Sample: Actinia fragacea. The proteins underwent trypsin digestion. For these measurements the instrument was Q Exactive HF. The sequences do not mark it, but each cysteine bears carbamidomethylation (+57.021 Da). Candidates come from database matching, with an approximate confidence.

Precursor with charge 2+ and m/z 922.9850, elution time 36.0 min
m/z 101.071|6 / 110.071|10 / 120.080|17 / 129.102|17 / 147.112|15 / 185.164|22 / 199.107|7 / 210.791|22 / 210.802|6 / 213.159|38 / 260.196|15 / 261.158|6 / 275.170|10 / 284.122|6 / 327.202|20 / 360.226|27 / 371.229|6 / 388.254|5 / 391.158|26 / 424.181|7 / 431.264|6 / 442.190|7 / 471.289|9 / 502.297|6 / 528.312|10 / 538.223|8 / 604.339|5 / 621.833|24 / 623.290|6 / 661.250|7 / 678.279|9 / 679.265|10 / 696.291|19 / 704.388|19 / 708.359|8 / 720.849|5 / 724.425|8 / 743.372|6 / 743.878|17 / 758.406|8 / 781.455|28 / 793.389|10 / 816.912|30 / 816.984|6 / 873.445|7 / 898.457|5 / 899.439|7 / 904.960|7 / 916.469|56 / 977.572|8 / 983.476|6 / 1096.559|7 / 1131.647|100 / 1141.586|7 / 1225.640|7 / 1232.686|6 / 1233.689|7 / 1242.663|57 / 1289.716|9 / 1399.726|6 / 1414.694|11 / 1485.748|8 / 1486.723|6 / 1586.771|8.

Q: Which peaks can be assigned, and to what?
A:
147.112,y1 +K
260.196,y2 +I
388.254,y3 +Q
502.297,y4 +N
704.388,y6 +TT
916.469,y8 +PD
1242.663,y11 +PTK
1485.748,y14 +AGD
743.372,y14^2
816.912,y15^2 +F
873.445,y16^2 +L
213.159,b2 +VL
360.226,b3 +F
431.264,b4 +A
1141.586,b11
793.389,b15^2
129.102,y1-H2O
371.229,y3-NH3
898.457,y8-H2O
899.439,y8-NH3
1225.640,y11-NH3
720.849,b14-NH3^2
185.164,a2
199.107,int PT
261.158,int LF
327.202,int PTK
391.158,int FAGD
101.071,imm Q
120.080,imm F

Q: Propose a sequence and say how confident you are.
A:
1. VLFAGDPTKPDTTNQIK, probability 90%

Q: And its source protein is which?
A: Uncharacterized protein LOC116291022 (LOC116291022, A0A6P8HMX1, Actinia tenebrosa), residues 73 to 89.

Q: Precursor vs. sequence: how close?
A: The calculated value is m/z 922.9913, and the resulting error is -6.8 ppm.

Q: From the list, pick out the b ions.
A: b2, b3, b4, b11 and b15.